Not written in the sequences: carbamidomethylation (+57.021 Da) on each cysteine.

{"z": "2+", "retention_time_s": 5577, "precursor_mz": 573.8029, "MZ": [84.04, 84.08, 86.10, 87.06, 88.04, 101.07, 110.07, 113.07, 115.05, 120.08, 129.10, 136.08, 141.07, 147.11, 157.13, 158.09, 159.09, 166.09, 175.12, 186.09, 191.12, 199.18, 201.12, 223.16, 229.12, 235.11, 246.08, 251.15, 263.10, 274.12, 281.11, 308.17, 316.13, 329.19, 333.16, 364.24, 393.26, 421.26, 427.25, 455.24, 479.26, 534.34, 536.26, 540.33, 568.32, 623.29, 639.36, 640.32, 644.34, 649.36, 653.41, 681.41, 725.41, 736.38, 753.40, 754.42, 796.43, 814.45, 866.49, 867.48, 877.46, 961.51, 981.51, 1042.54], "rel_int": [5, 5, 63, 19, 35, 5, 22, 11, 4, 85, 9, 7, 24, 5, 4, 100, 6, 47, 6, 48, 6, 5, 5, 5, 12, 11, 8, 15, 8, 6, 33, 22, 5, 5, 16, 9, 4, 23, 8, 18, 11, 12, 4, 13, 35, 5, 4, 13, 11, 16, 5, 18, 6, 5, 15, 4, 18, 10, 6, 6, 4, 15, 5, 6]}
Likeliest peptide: NAFGLHLIDF, confident
Mods: none | Chemical formula: C55H79N13O14 | Calculated monoisotopic mass: 1145.5869 Da | Mass error: +3.7 ppm | Intensity explained: 72% | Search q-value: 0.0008 | From protein: Condensin complex subunit 2 (NCAPH, Q15003) | Protein's organism: Homo sapiens | Termini: one end was not made by the enzyme | Order not shown by the fragments: N1-A2, G4-L5
Fragment annotation: 158.09 [a2], 120.08 [immonium F], 86.10 [immonium L/I], 186.09 [b2], 166.09 [y1], 88.04 [immonium D], 281.11 [y2], 421.26 [GLHL internal], 308.17 [GLH internal], 110.07 [immonium H], 87.06 [a1], 455.24 [FGLH internal], 796.43 [y7-H2O], 333.16 [b3], 753.40 [b7], 961.51 [y8], 251.15 [LH internal], 640.32 [b6], 229.12 [ID internal], 644.34 [y5], 479.26 [HLID internal], 814.45 [y7], 364.24 [LHL internal], 263.10 [y2-H2O], 866.49 [b8], 725.41 [a7], 316.13 [b3-NH3], 201.12 [ID-CO internal], 981.51 [b9], 736.38 [b7-NH3], 623.29 [b6-NH3], 223.16 [LH-CO internal]

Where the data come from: The sample derives from Homo sapiens. Sample conditions: material: cells; extract: anti-Flag immunoprecipitation. Protease: trypsin. Fragment spectra were generated by HCD and measured on Q Exactive HF.